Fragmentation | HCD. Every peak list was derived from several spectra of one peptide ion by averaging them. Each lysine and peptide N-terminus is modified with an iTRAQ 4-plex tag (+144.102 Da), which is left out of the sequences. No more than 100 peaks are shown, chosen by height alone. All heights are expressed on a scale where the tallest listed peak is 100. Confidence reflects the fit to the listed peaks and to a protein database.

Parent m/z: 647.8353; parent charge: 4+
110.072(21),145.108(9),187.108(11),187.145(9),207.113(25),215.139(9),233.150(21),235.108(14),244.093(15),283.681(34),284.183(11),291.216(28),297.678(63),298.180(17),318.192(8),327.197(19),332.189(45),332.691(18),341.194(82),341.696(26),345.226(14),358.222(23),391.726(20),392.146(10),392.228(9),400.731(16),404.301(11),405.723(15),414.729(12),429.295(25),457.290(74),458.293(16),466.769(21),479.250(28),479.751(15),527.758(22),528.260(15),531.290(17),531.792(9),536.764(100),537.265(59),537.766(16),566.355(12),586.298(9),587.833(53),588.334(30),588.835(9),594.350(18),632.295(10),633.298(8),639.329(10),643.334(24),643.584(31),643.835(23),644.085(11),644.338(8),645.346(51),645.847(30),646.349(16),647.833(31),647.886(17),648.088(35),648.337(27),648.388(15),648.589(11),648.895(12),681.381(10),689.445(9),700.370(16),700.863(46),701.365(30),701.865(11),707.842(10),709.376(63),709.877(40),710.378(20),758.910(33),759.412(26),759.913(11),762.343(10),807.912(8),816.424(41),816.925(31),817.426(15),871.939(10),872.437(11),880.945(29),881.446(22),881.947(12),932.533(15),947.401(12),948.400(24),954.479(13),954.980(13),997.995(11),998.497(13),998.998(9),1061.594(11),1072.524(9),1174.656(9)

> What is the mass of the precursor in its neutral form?
2587.312 Da, i.e. (m/z − 1.00728) × 4.

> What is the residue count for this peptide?
19 residues in total.

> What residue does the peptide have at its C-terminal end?
Residue: lysine (K).

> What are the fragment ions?
- y1+ +K, 291.22
- y2+ +L, 404.30
- y4+ +ER, 689.45
- y4++, 345.23
- y6+ +NE, 932.53
- y6++, 466.77
- y7++ +E, 531.29
- y8+ +L, 1174.66
- y8++, 587.83
- y9++ +D, 645.35
- y10++ +Q, 709.38
- y11++ +V, 758.91
- y12++ +D, 816.42
- y13++ +E, 880.95
- y14++ +F, 954.48
- y15++ +S, 998.00
- b2+ +VN, 358.22
- b3+ +V, 457.29
- b4+ +H, 594.35
- b4++, 297.68
- b5+ +S, 681.38
- b5++, 341.19
- b6++ +F, 414.73
- b7++ +E, 479.25
- b8+ +D, 1072.52
- b8++, 536.76
- b9++ +V, 586.30
- b11++ +QD, 707.84
- y10-H2O++, 700.37
- y10-NH3++, 700.86
- y12-NH3++, 807.91
- y13-H2O++, 871.94
- b5-H2O++, 332.19
- b6-H2O++, 405.72
- b8-H2O++, 527.76
- a3+, 429.30
- a4+, 566.36
- prec-H2O++++, 643.33
- prec-NH3++++, 643.58
- prec++++, 647.83
- internal SF-CO, 207.11
- internal SF, 235.11
- internal QD, 244.09
- internal FED, 392.15
- imm. H, 110.07
- tag ion, 145.11
- b4++ 13C, 298.18
- b5-H2O++ 13C, 332.69
- b5++ 13C, 341.70
- b3+ 13C, 458.29
- b7++ 13C, 479.75
- b8-H2O++ 13C, 528.26
- y7++ 13C, 531.79
- b8++ 13C, 537.27
- b8++ 13C2, 537.77
- y8++ 13C, 588.33
- y8++ 13C2, 588.84
- prec-NH3++++ 13C, 643.84
- prec-NH3++++ 13C2, 644.09
- prec-NH3++++ 13C3, 644.34
- y9++ 13C, 645.85
- y9++ 13C2, 646.35
- prec++++ 13C, 648.09
- prec++++ 13C2, 648.34
- prec++++ 13C3, 648.59
- y10-NH3++ 13C, 701.37
- y10-NH3++ 13C2, 701.87
- y10++ 13C, 709.88
- y10++ 13C2, 710.38
- y11++ 13C, 759.41
- y11++ 13C2, 759.91
- y12++ 13C, 816.93
- y12++ 13C2, 817.43
- y13-H2O++ 13C, 872.44
- y13++ 13C, 881.45
- y13++ 13C2, 881.95
- y14++ 13C, 954.98
- y15++ 13C, 998.50
- y15++ 13C2, 999.00

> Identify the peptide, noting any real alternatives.
VNVHSFEDVQDLENEERLK, 99%

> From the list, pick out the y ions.
y1, y2, y4, y6, y7, y8, y9, y10, y11, y12, y13, y14 and y15.